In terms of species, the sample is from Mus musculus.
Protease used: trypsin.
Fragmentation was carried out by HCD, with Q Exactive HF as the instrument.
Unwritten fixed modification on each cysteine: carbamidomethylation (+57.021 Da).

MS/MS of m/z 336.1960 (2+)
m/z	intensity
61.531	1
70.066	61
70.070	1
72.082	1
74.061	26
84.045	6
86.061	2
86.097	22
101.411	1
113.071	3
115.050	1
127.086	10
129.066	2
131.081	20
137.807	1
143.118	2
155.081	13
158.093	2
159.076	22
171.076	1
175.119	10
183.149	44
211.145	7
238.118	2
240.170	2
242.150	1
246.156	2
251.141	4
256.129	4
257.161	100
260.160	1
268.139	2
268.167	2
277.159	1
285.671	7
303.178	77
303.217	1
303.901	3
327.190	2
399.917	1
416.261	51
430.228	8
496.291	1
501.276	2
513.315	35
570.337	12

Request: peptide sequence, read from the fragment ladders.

The precursor ion (m/z 336.1960, charge 2+) has a neutral mass of 670.377 Da.

Reading the y ions from the C-terminus, with water plus a proton (19.018) as the start:
y1 175.119: +156.101 = R
y2 246.156: +71.037 = A
y3 303.178: +57.022 = G
y4 416.261: +113.083 = L/I
y5 513.315: +97.054 = P
y6 570.337: +57.022 = G
Mass difference, last y ion to MH+: 101.05 = T

b ions read from the N-terminal end; the starting point is a proton (1.007):
b2 159.076: +158.069 = a gap that may be A + S, or G + T (this step gives no order)
b3 256.129: +97.053 = P

This spectrum was matched to TGPIGAR, which has a computed mass of 670.376 Da. These steps cannot tell L from I.

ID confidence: 99%
Annotated peaks: 175.12 y1, 246.16 y2, 303.18 y3, 416.26 y4, 513.32 y5, 257.16 y5++, 570.34 y6, 285.67 y6++, 159.08 b2, 256.13 b3, 158.09 y1-NH3, 496.29 y5-NH3, 277.16 y6-NH3++, 238.12 b3-H2O, 74.06 a1, 131.08 a2, 327.19 p-H2O++, 127.09 int(GP-CO), 129.07 int(GA), 155.08 int(GP), 183.15 int(PI-CO), 211.15 int(PI), 242.15 int(IGA), 268.17 int(GPI), 70.07 imm(P), 86.10 imm(L/I)